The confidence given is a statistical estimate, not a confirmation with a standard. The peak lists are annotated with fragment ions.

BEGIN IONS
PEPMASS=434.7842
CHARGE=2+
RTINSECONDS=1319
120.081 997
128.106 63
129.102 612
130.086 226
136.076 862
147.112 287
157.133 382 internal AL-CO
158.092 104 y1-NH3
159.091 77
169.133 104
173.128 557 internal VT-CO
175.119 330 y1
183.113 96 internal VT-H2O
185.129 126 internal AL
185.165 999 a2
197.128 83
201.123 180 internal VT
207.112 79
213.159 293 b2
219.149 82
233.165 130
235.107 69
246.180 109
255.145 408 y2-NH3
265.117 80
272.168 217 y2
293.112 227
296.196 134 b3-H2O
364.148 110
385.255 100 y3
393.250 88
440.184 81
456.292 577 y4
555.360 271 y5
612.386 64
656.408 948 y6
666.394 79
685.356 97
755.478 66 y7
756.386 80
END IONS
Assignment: LVTVALPR
Confidence in the match: 0.99
Modified residues: none
Elemental formula: C40H73N11O10
Precursor mass error: -0.4 ppm
Backbone bonds with an ion: 7 of 7
Measured neutral mass: 867.554 Da

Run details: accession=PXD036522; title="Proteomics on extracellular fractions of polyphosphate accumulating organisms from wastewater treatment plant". Recorded for this sample: organism: polyphosphate accumulating organism enrichment (Ca. Accumulibacter, Dechloromonas); material: extracellular polymeric substances of enrichment biomass; treatment: 13C-acetate labelling; medium: mineral medium with acetate and yeast extract; setting: anaerobic-aerobic sequencing batch reactor, end of aerobic phase; extract: alkaline EPS extraction (0.1 M NaOH, 80 °C). Digested with trypsin. For these measurements the instrument was Q Exactive and fragmentation was done by HCD.